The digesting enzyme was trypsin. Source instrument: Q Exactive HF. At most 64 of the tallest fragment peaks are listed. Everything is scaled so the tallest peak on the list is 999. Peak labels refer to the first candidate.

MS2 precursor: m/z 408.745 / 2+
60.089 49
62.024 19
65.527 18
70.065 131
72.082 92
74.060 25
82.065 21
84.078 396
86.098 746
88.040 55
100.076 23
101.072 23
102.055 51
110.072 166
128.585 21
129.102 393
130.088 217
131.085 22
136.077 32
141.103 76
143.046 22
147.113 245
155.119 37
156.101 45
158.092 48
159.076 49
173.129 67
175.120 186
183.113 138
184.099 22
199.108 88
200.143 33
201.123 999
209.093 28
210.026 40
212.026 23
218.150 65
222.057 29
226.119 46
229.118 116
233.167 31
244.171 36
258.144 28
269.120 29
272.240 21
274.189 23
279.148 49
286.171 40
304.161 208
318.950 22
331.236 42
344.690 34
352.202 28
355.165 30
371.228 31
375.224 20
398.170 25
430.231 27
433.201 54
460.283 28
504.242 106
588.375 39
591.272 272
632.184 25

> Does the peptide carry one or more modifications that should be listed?
No, nothing to report.

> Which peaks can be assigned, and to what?
147.113 [y(1)] | 218.150 [y(2)] | 331.236 [y(3)] | 460.283 [y(4)] | 588.375 [y(5)] | 352.202 [y(6)++] | 229.118 [b(2)] | 129.102 [y(1)-H2O] | 130.088 [y(1)-NH3] | 286.171 [y(5)-NH3++] | 201.123 [a(2)] | 258.144 [int. KE] | 371.228 [int. KEL] | 86.098 [imm(L/I)] | 88.040 [imm(D)] | 102.055 [imm(E)]

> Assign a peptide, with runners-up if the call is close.
#1 LDKELAK, probability 95%

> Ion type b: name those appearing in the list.
b2.